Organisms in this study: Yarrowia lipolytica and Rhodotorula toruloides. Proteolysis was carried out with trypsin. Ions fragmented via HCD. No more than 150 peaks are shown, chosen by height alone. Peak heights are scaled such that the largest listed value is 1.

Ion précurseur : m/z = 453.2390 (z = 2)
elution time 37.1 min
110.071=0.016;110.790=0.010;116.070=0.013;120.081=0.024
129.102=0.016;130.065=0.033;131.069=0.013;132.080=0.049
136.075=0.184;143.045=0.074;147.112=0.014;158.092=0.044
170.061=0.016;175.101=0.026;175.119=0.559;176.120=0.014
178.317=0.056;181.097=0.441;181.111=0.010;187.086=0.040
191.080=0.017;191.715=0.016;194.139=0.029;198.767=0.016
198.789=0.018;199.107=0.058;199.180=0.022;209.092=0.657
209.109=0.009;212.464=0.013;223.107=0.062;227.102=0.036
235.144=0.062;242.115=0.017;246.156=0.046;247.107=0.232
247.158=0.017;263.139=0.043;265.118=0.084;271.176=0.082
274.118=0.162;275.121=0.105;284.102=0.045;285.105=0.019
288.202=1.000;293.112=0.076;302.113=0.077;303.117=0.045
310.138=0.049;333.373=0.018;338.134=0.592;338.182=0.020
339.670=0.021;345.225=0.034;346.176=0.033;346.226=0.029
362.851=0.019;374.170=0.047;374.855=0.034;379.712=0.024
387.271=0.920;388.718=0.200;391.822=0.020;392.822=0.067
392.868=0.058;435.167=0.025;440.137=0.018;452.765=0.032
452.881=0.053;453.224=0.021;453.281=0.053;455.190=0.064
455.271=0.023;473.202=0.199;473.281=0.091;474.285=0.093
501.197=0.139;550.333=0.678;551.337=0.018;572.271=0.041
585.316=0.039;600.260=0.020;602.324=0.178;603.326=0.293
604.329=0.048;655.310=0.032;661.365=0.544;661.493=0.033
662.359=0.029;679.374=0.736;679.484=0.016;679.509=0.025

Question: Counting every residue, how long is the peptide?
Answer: The peptide is 7 residues long.

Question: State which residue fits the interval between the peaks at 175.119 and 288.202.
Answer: The peaks are 113.083 apart, matching leucine or isoleucine (L/I) with residue mass 113.084.

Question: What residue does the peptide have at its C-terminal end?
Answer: That is arginine (R).

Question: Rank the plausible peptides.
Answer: EPEYVLR
Reliability: almost certain
Other possibilities: none close

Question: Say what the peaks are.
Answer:
ion	m/z
y2	288.20
y3	387.27
y5	679.37
y4	550.33
b2-18	209.09
b3-18	338.13
y1	175.12
y5-18	661.37
y6^2	388.72
Imm-Y	136.08
b4-18	501.20
int(EY-28)	265.12
y2-17	271.18
int(EY)	293.11
int(YV-28)	235.14
a2	199.11
y1-17	158.09
int(YV)	263.14
b2	227.10
y6-18^2	379.71
b5-18	600.26
y4 M+1	551.34
y1 M+1	176.12

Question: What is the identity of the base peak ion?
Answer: m/z 288.202, ion y2, the last 2 residues (LR), charge 1+.

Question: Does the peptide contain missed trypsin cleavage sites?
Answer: No missed cleavages.

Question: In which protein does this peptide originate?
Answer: mRNA 3'-end-processing protein RNA14 (RHTO0S_02e11452g, A0A061AP72, Rhodotorula toruloides), residues 712 to 718; number of other genes with the same peptide: 2.

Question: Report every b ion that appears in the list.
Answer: b2.